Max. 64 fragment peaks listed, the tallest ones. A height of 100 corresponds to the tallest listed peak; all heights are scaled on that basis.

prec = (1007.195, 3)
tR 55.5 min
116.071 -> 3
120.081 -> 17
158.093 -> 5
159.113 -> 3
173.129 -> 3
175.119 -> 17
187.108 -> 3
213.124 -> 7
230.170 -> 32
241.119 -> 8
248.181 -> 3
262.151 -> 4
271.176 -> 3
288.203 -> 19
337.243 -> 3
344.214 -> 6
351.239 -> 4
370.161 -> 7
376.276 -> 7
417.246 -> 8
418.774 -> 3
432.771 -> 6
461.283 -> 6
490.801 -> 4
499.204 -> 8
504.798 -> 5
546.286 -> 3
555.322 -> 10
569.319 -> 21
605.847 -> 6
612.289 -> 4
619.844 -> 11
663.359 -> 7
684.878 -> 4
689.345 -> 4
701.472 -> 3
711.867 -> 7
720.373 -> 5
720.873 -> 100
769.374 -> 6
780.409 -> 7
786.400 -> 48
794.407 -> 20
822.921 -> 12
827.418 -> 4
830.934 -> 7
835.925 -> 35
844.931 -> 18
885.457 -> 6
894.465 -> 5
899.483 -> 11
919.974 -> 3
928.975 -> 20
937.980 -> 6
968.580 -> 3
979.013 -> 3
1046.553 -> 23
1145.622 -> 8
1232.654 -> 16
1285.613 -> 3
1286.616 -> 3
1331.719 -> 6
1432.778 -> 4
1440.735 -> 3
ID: [+229.1629]-NK[+229.1629]YGSETSDFTVSVFIPE[+14.0157]EELR
Certainty: 80%
Other contenders: [+229.1629]-NK[+229.1629]YGSETSDFTVSVFIPEE[+14.0157]ELR (confidence 5%)
Taxon: Mus musculus
Precursor neutral mass: 3018.563 Da
Marked peaks for the leading candidate: 175.12 is y1+ | 288.20 is y2+ | 417.25 is y3+ | 546.29 is y4+ | 689.35 is y5+ | 786.40 is y6+ | 899.48 is y7+ | 1046.55 is y8+ | 1145.62 is y9+ | 1232.65 is y10+ | 1331.72 is y11+ | 1432.78 is y12+ | 344.21 is b1+ | 701.47 is b2+ | 351.24 is b2++ | 432.77 is b3++ | 461.28 is b4++ | 504.80 is b5++ | 569.32 is b6++ | 619.84 is b7++ | 663.36 is b8++ | 1440.74 is b9+ | 720.87 is b9++ | 794.41 is b10++ | 844.93 is b11++ | 894.47 is b12++ | 937.98 is b13++ | 158.09 is y1-NH3+ | 271.18 is y2-NH3+ | 769.37 is y6-NH3+ | 711.87 is b9-H2O++ | 835.93 is b11-H2O++ | 885.46 is b12-H2O++ | 928.98 is b13-H2O++ | 159.11 is int VS-CO | 187.11 is int VS | 213.12 is int PE[+14.0157]-CO | 241.12 is int PE[+14.0157] | 370.16 is int PE[+14.0157]E | 499.20 is int PE[+14.0157]EE | 612.29 is int PE[+14.0157]EEL | 120.08 is imm F | 230.17 is whole tag

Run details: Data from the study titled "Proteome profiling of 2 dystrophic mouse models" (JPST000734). The sample is from Mus musculus. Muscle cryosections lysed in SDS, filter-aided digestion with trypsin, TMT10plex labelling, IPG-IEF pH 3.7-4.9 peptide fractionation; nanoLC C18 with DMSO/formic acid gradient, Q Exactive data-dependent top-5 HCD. Sample conditions: strain: C57BL/6 background; material: tibialis anterior muscle; health: mixed: healthy and Duchenne muscular dystrophy models; multiplexed genotypes: wild type, mdx, mdx52 (3 mice each); fraction: IEF fraction 40. Digestion was done with trypsin. Instrument = Q Exactive; fragmentation = HCD.